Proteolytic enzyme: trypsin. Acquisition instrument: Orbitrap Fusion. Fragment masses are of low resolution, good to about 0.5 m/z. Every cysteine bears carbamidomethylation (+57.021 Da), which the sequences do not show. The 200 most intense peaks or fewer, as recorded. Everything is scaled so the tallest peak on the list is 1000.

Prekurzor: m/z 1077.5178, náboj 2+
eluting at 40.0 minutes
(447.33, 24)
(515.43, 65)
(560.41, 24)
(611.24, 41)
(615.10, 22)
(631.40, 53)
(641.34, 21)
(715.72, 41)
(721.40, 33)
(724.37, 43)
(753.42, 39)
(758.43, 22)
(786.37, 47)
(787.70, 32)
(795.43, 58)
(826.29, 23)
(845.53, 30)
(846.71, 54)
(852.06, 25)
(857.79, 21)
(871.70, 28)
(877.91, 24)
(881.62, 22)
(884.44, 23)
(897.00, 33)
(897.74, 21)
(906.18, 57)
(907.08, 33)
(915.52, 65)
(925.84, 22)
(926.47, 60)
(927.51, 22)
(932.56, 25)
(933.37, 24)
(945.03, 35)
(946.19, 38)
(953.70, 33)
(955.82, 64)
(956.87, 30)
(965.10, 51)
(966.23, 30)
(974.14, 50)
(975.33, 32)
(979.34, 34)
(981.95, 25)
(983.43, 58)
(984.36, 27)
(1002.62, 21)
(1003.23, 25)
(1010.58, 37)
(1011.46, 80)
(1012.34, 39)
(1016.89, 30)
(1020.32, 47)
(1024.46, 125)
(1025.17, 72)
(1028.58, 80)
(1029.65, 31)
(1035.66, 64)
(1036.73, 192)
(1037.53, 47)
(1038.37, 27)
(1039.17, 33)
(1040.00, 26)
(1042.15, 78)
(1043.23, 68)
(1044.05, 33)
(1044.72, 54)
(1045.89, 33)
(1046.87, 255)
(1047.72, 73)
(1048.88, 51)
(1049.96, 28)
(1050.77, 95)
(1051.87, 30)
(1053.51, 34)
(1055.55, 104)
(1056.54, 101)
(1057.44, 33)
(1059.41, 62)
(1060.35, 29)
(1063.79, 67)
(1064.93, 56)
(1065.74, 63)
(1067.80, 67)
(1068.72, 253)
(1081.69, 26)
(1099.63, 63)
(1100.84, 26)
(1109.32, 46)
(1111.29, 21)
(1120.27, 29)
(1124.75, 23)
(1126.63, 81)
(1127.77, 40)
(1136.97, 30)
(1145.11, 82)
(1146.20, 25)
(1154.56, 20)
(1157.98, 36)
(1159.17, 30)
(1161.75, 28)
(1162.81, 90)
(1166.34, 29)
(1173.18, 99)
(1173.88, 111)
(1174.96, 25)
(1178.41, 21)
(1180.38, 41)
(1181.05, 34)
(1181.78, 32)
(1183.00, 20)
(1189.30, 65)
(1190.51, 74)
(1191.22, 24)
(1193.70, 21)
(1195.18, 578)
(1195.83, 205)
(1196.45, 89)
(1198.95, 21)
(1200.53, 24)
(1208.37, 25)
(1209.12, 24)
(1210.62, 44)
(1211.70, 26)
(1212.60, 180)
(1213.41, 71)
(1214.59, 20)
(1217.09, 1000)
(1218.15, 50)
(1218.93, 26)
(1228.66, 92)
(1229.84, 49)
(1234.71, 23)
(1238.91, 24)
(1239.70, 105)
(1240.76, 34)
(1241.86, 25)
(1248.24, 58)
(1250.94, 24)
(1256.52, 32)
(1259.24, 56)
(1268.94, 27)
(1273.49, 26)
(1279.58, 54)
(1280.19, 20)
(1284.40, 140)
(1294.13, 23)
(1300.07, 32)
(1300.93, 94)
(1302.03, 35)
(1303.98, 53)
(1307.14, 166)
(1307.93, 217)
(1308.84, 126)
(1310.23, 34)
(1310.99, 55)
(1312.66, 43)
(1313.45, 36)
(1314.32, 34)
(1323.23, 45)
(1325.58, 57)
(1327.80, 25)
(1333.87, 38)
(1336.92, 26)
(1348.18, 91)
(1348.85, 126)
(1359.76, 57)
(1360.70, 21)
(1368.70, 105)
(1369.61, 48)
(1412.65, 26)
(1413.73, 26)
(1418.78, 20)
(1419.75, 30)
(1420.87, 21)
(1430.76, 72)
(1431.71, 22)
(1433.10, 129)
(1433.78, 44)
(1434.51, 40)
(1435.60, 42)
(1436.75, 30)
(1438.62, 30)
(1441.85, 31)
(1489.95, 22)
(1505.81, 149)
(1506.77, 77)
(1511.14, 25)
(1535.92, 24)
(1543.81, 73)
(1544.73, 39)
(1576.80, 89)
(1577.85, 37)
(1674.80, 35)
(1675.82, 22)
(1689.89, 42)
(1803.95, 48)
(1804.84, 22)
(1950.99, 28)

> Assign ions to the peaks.
724.37 y6, 795.43 y7, 926.47 y8, 1055.55 y9, 1126.63 y10, 1239.70 y11, 1368.70 y12, 1505.81 y13, 1576.80 y14, 1689.89 y15, 786.37 b7, 915.52 b8, 1028.58 b9, 1099.63 b10, 1228.66 b11, 1359.76 b12, 1430.76 b13, 1543.81 b14, 1674.80 b15, 1803.95 b16, 1950.99 b17, 447.33 b4-H2O, 560.41 b5-H2O, 631.40 b6-H2O, 1010.58 b9-H2O, 1081.69 b10-H2O, 1210.62 b11-H2O, 758.43 a7, 1068.72 precursor-H2O 2+, 927.51 y8 isotope, 1029.65 b9 isotope, 1127.77 y10 isotope, 1211.70 b11-H2O isotope, 1229.84 b11 isotope, 1240.76 y11 isotope, 1360.70 b12 isotope, 1369.61 y12 isotope, 1431.71 b13 isotope, 1506.77 y13 isotope, 1544.73 b14 isotope, 1577.85 y14 isotope, 1675.82 b15 isotope, 1804.84 b16 isotope

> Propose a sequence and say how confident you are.
ETYALAHELAEMALMEFGK, probability 99%